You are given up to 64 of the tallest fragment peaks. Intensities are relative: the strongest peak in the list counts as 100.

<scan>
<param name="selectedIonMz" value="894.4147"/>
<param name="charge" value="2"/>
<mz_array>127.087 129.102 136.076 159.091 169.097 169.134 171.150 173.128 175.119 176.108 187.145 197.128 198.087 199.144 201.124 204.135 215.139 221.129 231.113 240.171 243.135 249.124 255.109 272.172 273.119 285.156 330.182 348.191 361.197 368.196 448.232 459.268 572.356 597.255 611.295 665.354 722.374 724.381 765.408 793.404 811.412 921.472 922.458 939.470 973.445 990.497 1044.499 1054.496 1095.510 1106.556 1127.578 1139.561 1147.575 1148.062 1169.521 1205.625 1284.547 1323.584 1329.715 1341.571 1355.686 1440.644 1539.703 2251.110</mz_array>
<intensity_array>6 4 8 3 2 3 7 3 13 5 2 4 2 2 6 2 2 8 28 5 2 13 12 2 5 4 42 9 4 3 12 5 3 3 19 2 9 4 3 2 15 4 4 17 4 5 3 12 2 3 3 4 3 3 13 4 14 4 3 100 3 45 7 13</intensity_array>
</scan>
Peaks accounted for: 136.076 (imm(Y)) | 159.091 (imm(W)) | 171.150 (internal-VV-CO) | 173.128 (internal-TV-CO) | 175.119 (y(1)) | 199.144 (internal-VV) | 201.124 (internal-TV) | 221.129 (a(2)) | 231.113 (b(2)-H2O) | 249.124 (b(2)) | 330.182 (b(3)-H2O) | 348.191 (b(3)) | 361.197 (y(2)) | 448.232 (y(3)) | 611.295 (y(4)) | 724.381 (y(5)) | 793.404 (y(6)-H2O) | 811.412 (y(6)) | 939.470 (y(7)) | 1054.496 (y(8)) | 1169.521 (y(9)) | 1284.547 (y(10)) | 1323.584 (b(12)-NH3) | 1341.571 (y(11)) | 1440.644 (y(12)) | 1539.703 (y(13))
Proposed peptides: {"FTVVGDDDQSIYSWR": "secure, 99%"}
Chemical formula: C80H114N20O27
Monoisotopic mass: 1786.8162 Da
Mass error: -0.8 ppm
Share of listed intensity explained: 73%
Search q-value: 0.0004
Source protein: ATP-dependent DNA helicase Rep (rep, A0A0X6PTY5)
Residues: 237-251
Measured neutral mass: 1786.815 Da
Order not shown by the fragments: F1-T2

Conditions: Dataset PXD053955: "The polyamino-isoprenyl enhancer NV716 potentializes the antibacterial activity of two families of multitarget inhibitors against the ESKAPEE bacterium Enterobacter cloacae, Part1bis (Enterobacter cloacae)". organism=Enterobacter cloacae. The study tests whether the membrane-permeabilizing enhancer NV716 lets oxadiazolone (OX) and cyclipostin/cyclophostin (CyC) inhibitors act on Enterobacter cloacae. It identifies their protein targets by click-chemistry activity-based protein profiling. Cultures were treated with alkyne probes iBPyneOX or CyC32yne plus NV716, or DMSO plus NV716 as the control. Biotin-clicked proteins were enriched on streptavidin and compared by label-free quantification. Recorded for this sample: strain: ATCC 23355; material: cell lysate; extract: streptavidin enrichment of click-labelled proteins. The protein sample was treated with trypsin for digestion. Acquisition instrument: Q Exactive Plus. Charge deconvolution was applied to those fragments whose charge was readable.